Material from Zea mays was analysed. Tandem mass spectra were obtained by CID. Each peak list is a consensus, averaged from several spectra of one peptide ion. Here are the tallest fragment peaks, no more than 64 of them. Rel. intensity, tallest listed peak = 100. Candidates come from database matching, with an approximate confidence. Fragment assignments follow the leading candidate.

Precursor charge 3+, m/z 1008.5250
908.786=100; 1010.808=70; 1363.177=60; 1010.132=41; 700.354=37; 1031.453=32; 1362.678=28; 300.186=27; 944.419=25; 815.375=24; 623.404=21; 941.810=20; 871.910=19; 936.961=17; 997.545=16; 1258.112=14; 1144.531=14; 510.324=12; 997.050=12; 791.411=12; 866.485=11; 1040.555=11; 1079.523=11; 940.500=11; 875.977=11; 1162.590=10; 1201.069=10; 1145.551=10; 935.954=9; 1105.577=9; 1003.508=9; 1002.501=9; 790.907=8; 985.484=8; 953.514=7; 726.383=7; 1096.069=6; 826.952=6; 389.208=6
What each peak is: 389.21 = y3 +DVR; 700.35 = y6 +PDV; 815.38 = y7 +D; 944.42 = y8 +E; 1031.45 = y9 +S; 1144.53 = y10 +L; 871.91 = y15++; 935.95 = y16++ +K; 985.48 = y17++ +V; 1079.52 = y19++ +ST; 1201.07 = y21++ +DQ; 1362.68 = y24++ +PIL; 908.79 = y24+++; 941.81 = y25+++ +V; 300.19 = b3 +SLV; 510.32 = b5 +PI; 623.40 = b6 +L; 866.49 = b8 +DQ; 953.51 = b9 +S; 875.98 = b16++; 940.50 = b17++ +E; 997.05 = b18++ +L; 1040.56 = b19++ +S; 1162.59 = b21++ +ED; 1096.07 = b20-H2O++; 1002.50 = precursor-H2O+++; 997.55 = b18++ iso1; 1145.55 = y10 iso1; 1363.18 = y24++ iso1
ID: SLVPILDQSTVKPC[+57.0215]LVELSEDPDVDVR (confidence 99%)
Mods: carbamidomethylation on C14
Formula: C131H219N33O46S
Intensity explained: 75%
Bond coverage: 16 of 26
Stretches of unproven order: S1-L2, P4-I5, D7-Q8, P13-V16, P22-V24, D25-R27